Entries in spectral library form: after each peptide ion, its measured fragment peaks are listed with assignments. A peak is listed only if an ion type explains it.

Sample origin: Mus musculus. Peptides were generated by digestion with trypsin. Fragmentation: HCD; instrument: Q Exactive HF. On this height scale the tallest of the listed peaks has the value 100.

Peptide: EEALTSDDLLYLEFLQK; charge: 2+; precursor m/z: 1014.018
120.081 38 imm. F
129.102 35 y(1)-H2O
136.076 29 imm. Y
147.113 30 y(1)
157.134 27 internal AL-CO
185.128 12 internal AL
197.129 20 internal LT-H2O
201.087 15 internal EA
215.140 28 internal LT
227.175 12 internal LL
231.097 40 a(2)
241.082 58 b(2)-H2O
242.150 20 internal LQ
243.134 16 internal LE
249.160 12 internal LY-CO
257.161 25 y(2)-H2O
258.144 49 y(2)-NH3
259.092 99 b(2)
268.166 22 internal ALT-H2O
275.171 26 y(2)
277.155 20 internal LY
286.176 25 internal ALT
312.119 79 b(3)-H2O
330.129 100 b(3)
388.255 29 y(3)
390.200 15 internal LEF
406.195 21 internal YLE
419.139 18 internal TSDD
526.251 34 b(5)-H2O
535.326 59 y(4)
664.366 34 y(5)
777.449 42 y(6)
940.518 44 y(7)
1053.588 19 y(8)
Conf.: 99%

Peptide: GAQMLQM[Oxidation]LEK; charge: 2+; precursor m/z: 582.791
129.066 56 b(2)
129.102 100 y(1)-H2O
130.086 86 y(1)-NH3
147.113 65 y(1)
257.122 49 b(3)
258.145 20 y(2)-H2O
276.157 27 y(2)
389.242 23 y(3)
472.277 15 y(4)-CH4SO
509.755 20 y(8)-H2O 2+
536.273 34 y(4)
600.332 16 y(5)-CH4SO
647.306 16 y(5)-NH3
664.333 19 y(5)
713.414 45 y(6)-CH4SO
777.412 29 y(6)
844.463 44 y(7)-CH4SO
908.446 21 y(7)
Conf.: 99%

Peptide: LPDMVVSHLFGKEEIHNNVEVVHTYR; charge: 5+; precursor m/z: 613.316
120.081 100 imm. F
136.076 87 imm. Y
175.119 55 y(1)
183.149 53 a(2)
211.144 38 b(2)
288.648 35 y(4) 2+
338.181 37 y(2)
344.127 27 internal PDM
439.229 37 y(3)
440.224 21 b(8) 2+
456.564 16 y(11) 3+
576.290 59 y(4)
590.702 19 y(25) 5+
590.903 28 y(25) 5+ 13C
591.101 24 y(25) 5+ 13C2
591.300 15 y(25) 5+ 13C3
615.815 16 y(10) 2+
675.360 28 y(5)
684.344 24 y(11) 2+
691.019 15 y(17) 3+
774.426 27 y(6)
836.433 19 y(21) 3+
869.458 14 y(22) 3+
903.467 33 y(7)
Conf.: 99%

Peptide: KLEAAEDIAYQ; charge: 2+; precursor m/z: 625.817
130.050 66 y(1)-NH3
136.076 100 imm. Y
147.076 94 y(1)
292.129 4 y(2)-H2O
293.112 6 y(2)-NH3
310.140 35 y(2)
316.113 3 internal AED
371.230 4 b(3)
385.207 3 internal LEAA
387.151 3 internal AAED
442.266 4 b(4)
513.308 3 b(5)
642.342 4 b(6)
757.370 14 b(7)
842.466 3 a(8)
870.460 8 b(8)
941.492 13 b(9)
Conf.: 99%